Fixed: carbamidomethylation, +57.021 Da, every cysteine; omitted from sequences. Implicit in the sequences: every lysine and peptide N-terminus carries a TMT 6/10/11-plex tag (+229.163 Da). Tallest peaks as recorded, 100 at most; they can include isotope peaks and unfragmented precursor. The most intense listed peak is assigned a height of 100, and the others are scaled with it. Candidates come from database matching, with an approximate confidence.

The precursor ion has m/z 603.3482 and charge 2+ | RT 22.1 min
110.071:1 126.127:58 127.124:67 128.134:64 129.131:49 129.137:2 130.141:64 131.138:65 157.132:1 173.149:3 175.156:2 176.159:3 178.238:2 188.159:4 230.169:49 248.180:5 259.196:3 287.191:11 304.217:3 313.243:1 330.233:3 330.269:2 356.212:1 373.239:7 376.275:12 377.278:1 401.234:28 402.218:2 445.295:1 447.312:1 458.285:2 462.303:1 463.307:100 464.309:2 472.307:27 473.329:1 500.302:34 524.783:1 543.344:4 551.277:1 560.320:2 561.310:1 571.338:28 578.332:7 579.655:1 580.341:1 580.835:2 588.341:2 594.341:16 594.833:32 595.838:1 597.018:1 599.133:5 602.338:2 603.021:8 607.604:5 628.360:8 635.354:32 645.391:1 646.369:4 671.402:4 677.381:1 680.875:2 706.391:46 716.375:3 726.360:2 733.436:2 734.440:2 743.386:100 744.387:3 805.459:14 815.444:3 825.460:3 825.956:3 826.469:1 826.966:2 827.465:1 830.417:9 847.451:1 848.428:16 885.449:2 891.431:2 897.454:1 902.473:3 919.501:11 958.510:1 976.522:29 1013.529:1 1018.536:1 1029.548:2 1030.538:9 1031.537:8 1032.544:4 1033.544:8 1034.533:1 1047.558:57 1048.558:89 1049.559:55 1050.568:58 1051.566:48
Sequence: GNVAGDSK - 0.99
Monoisotopic mass: 1204.6817 Da
Backbone bonds with an ion: 7 of 7
Order not fixed by the main ion series: none
Annotated peaks: 743.386 = b6; 463.307 = y2; 127.124 = reporter; 131.138 = reporter; 128.134 = reporter; 130.141 = reporter; 126.127 = reporter; 230.169 = cleaved tag; 129.131 = reporter; 706.391 = y5; 500.302 = b3; 594.833 = parent-NH3(2+); 635.354 = y4; 401.234 = b2; 571.338 = b4; 472.307 = a3; 594.341 = parent-H2O(2+); 805.459 = y6; 376.275 = y1; 919.501 = y7; 287.191 = b1; 830.417 = b7; 628.360 = b5; 578.332 = y3; 373.239 = a2; 543.344 = a4; 744.387 = b6+i; 259.196 = a1; 902.473 = y7-NH3; 726.360 = b6-NH3; 129.137 = reporter; 560.320 = y3-H2O; 464.309 = y2+i; 377.278 = y1+i; 445.295 = y2-H2O; 561.310 = y3-NH3

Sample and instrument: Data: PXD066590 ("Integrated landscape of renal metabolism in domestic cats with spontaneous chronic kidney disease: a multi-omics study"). Sampled organism(s): Felis catus. Sample conditions: material: kidney cortex. Digestion was done with trypsin. Which instrument? Orbitrap Fusion Lumos.